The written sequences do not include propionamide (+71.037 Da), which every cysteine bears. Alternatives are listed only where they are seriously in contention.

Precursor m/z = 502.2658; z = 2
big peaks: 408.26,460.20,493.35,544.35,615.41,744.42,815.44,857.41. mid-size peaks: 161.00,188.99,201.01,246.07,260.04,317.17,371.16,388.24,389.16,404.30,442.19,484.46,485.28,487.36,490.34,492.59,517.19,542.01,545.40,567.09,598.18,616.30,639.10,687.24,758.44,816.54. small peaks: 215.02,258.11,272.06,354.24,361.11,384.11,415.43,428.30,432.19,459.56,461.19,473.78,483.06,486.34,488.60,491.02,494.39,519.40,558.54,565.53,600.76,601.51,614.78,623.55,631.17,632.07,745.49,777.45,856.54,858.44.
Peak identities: y2 +VK (246.07) | y3 +A (317.17) | y4 +A (388.24) | y5 +V (487.36) | y6 +G (544.35) | y7 +A (615.41) | y8 +E (744.42) | y9 +A (815.44) | y9++ (408.26) | y10++ +M (473.78) | b2 +GM (188.99) | b3 +A (260.04) | b4 +E (389.16) | b5 +A (460.20) | b6 +G (517.19) | b7 +V (616.30) | b8 +A (687.24) | b9 +A (758.44) | b10 +V (857.41) | b4-H2O (371.16) | b5-H2O (442.19) | b7-H2O (598.18) | a2 (161.00) | a4 (361.11) | a5 (432.19) | precursor-H2O++ (493.35) | b5 isotope (461.19) | y6 isotope (545.40) | y8 isotope (745.49) | y9 isotope (816.54) | b10 isotope (858.44)
Interpretation: GMAEAGVAAVK
Certainty: firm
Modified residues: none
Chemical formula: C42H74N12O14S
Calculated mass: 1002.5168 Da
Mass error: +0.2 ppm
Share of listed intensity explained: 82%
Bonds covered: 10 of 10
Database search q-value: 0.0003
Observed mass: 1002.517 Da
Order taken from the database: none

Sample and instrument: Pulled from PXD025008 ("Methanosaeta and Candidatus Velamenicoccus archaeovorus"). Digestion: trypsin. These are CID spectra acquired on LTQ Orbitrap Velos. Fragments were measured at unit resolution, so match them within 0.5 m/z.